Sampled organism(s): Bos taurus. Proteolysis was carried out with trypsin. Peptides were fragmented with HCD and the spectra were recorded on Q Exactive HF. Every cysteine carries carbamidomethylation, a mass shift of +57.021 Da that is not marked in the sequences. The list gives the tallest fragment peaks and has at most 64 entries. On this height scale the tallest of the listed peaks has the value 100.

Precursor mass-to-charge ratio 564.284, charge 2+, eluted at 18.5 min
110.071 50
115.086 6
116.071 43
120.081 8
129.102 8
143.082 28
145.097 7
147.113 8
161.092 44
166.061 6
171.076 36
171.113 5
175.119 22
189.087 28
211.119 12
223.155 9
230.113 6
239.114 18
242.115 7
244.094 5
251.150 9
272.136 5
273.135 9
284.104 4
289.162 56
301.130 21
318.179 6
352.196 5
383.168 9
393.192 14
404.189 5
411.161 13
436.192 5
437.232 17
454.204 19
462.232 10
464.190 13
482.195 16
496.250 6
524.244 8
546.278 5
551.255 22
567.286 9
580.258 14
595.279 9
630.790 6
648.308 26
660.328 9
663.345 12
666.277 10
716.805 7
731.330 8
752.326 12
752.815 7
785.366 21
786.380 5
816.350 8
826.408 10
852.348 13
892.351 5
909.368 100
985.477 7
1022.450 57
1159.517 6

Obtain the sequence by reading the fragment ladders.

The precursor appears at m/z 564.284 with charge 2+; its neutral mass is 1126.553 Da.

Reading from the C-terminal end, the y series starts at water plus a proton (19.018):
y1 175.119: +156.101 = R
y(n) 462.232: +287.113 = a gap that could be T + W
y(n) 648.308: +186.076 = W
y(n) 785.366: +137.058 = H
y(n) 985.477: +200.111 = a gap that could be L/I + S, or T + V
Delta mass, final y ion to intact peptide (MH+): 142.08 = perhaps A + A

b ladder, starting at 1.007 for a proton, read from the N-terminus:
b2 143.082: +142.075 = perhaps A + A
b3 230.113: +87.031 = S

Joining the ladders at b 230.113 and y 785.366: 113.09 = L/I

From these steps alone: <gap 142.075>SLHW<gap 287.113>R. Each L may be isoleucine.

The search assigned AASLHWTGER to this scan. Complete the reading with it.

142.075 = AA (calculated 142.074)
287.113 = TGE (calculated 287.112)
Its calculated mass is 1126.552 Da, and the precursor gives 1126.553.

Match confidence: confident
Assignments: imm. H = 110.071, a2 = 115.086, b2 = 143.082, y1 = 175.119, b3 = 230.113, y6(2+) = 393.192, y4 = 462.232, y5 = 648.308, y6 = 785.366, y8 = 985.477